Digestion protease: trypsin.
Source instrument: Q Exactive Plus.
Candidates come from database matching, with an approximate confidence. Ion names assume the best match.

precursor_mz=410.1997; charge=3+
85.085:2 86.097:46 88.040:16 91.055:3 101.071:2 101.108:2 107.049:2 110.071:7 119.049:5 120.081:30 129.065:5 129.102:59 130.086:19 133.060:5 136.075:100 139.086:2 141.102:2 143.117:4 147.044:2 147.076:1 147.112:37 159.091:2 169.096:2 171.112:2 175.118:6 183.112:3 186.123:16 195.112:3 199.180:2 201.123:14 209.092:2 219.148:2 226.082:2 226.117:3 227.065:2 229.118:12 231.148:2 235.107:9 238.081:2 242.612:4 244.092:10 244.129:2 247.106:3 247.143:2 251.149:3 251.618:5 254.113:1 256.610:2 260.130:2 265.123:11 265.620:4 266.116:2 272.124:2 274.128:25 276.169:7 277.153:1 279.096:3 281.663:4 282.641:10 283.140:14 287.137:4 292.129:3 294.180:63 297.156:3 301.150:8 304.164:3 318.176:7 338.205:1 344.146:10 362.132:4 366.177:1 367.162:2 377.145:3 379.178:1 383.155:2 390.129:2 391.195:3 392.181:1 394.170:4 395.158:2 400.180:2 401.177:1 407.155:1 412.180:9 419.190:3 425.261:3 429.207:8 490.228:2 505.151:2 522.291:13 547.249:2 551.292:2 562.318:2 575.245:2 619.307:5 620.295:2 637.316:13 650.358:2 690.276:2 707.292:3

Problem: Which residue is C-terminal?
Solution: Lysine (K).

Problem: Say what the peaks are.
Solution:
m/z 147.112: y1
m/z 294.180: y2
m/z 522.291: y4
m/z 637.316: y5
m/z 186.123: b2
m/z 301.150: b3
m/z 429.207: b4
m/z 707.292: b6
m/z 129.102: y1-H2O
m/z 130.086: y1-NH3
m/z 276.169: y2-H2O
m/z 277.153: y2-NH3
m/z 391.195: y3-H2O
m/z 392.181: y3-NH3
m/z 619.307: y5-H2O
m/z 620.295: y5-NH3
m/z 169.096: b2-NH3
m/z 283.140: b3-H2O
m/z 412.180: b4-NH3
m/z 575.245: b5-NH3
m/z 690.276: b6-NH3
m/z 201.123: internal-DL-CO
m/z 229.118: internal-DL
m/z 244.092: internal-DQ
m/z 244.129: internal-KD
m/z 279.096: internal-YD
m/z 292.129: internal-QY
m/z 344.146: internal-DLD
m/z 407.155: internal-DQY
m/z 86.097: immonium L/I
m/z 88.040: immonium D
m/z 101.071: immonium Q
m/z 101.108: immonium K
m/z 120.081: immonium F
m/z 136.075: immonium Y

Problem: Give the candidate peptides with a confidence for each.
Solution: GKDQYDLDFK
Match confidence: high

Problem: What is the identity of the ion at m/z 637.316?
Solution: The ion y5 accounts for m/z 637.316: the last 5 residues (DLDFK), charge 1+.

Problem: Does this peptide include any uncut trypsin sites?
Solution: 1 found, after K2.

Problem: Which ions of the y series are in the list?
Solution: y1, y2, y4 and y5.